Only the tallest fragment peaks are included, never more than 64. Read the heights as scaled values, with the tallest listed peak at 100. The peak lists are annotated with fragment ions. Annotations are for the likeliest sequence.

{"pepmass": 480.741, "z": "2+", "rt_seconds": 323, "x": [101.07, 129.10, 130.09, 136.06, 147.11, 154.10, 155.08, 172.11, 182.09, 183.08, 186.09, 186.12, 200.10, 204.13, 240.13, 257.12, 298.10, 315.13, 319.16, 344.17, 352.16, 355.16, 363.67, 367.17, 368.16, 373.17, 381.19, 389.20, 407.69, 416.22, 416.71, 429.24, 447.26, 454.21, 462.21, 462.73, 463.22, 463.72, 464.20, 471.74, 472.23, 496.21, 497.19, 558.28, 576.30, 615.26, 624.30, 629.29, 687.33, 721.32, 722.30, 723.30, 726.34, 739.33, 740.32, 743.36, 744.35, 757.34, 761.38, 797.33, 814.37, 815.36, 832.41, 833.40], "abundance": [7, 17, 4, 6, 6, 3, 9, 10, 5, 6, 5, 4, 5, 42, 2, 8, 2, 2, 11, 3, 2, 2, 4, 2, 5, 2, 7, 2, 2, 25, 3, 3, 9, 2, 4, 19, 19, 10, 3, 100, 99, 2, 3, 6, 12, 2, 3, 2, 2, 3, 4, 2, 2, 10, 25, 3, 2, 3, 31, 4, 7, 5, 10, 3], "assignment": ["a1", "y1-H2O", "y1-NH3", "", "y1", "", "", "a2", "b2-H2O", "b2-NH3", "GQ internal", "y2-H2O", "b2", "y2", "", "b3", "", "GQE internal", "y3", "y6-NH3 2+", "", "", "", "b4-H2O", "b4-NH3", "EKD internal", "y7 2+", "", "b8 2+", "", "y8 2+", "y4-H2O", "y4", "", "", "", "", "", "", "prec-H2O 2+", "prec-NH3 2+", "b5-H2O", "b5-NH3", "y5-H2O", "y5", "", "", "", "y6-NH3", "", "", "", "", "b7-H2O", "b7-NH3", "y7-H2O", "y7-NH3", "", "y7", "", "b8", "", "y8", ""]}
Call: QAGQEKDGK (0.99)
PTMs: none
Formula: C38H65N13O16
Monoisotopic mass: 959.4672 Da
Matched intensity: 77%
Bond coverage: 8 of 8
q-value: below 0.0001
Protein: Uncharacterized protein (Amuc_0919, B2UQL6)
Taxon: Akkermansia muciniphila
Order not fixed by the main ion series: none

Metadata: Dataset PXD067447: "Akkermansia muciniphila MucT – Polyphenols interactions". Sample: Akkermansia muciniphila ATCC BAA-835. Sample details: strain: MucT (ATCC BAA-835); material: cells; medium: basal medium; treatment: vehicle control; time: 21 h. Proteolysis was carried out with trypsin. Spectra from Orbitrap Exploris 480, fragmentation method HCD.